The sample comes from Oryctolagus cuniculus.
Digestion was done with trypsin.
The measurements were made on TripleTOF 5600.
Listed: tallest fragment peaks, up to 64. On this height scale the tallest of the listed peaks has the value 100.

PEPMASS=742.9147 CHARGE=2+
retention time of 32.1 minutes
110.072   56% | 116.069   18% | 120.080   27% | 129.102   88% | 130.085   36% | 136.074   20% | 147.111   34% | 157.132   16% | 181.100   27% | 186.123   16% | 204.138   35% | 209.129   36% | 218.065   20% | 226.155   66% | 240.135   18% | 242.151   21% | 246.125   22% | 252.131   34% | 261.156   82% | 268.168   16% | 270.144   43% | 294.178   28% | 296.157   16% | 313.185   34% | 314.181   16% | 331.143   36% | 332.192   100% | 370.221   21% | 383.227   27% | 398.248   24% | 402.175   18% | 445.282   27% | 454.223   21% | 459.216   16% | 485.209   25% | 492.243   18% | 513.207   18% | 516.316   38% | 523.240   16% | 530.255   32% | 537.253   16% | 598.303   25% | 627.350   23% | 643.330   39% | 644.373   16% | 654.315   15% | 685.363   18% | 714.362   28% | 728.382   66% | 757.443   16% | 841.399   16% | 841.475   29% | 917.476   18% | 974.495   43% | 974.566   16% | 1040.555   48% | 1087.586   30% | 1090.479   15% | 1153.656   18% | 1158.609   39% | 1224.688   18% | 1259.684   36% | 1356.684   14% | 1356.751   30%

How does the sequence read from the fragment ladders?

The precursor m/z of 742.9147 at charge 2+ translates to a neutral mass of 1483.815 Da.

y ions read from the C-terminal end; the starting point is water plus a proton (19.018):
y1 147.111: +128.093 = K
y2 204.138: +57.027 = G
y3 261.156: +57.018 = G
y4 332.192: +71.036 = A
y5 445.282: +113.090 = L/I
y6 516.316: +71.034 = A
y7 644.373: +128.057 = Q
y8 757.443: +113.070 = L/I
y9 917.476: +160.033 = C(+57.02)
y10 974.495: +57.019 = G
y11 1087.586: +113.091 = L/I
y12 1158.609: +71.023 = A
From the end of the y ladder to the whole peptide (MH+): 326.21 = residues not identified by this step

b ions in order from the N-terminus, measured from a proton (1.007):
b2 226.155: +225.148 = a gap (could be K + P, in either order)
b? 728.382: +502.227 = residues not identified by this step
b? 841.475: +113.093 = L/I
b? 1040.555: +199.080 = a gap (could be A + Q, in either order)
b? 1153.656: +113.101 = L/I
b? 1224.688: +71.032 = A
(MH+ - H2O) less the final b ion: 242.12 = a gap (could be E + L/I, or K + N, in either order)

Between the cleavages of b 226.155 and y 1158.609, by the precursor mass: 101.07 = T

Together the steps give [225.148 Da]TALGC[Carbamidomethyl]LQALAGGK, with each open stretch written as its mass. L stands for leucine or isoleucine, which have the same mass.

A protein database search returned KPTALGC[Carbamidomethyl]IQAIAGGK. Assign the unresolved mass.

- KP: calculated 225.148, observed 225.148
Total: 1483.818 Da calculated, 1483.815 Da from the precursor.

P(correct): 99%
Interpreted peaks:
y4 332.192
y1-H2O 129.102
y3 261.156
b2 226.155
b7 728.382
b10 1040.555
y10 974.495
int. PTA 270.144
y12 1158.609
y6 516.316
b2-NH3 209.129
int. LGC[Carbamidomethyl] 331.143
y1-NH3 130.085
y13 1259.684
y2 204.138
int. IQA 313.185
y1 147.111
y11 1087.586
y14 1356.751
b8 841.475
y5 445.282
int. PTAL 383.227
y7-NH3 627.350
int. IQ 242.151
y9 917.476
b12 1224.688
b11 1153.656
y2-H2O 186.123
y7-NH3++ 314.181
y7 644.373
y8 757.443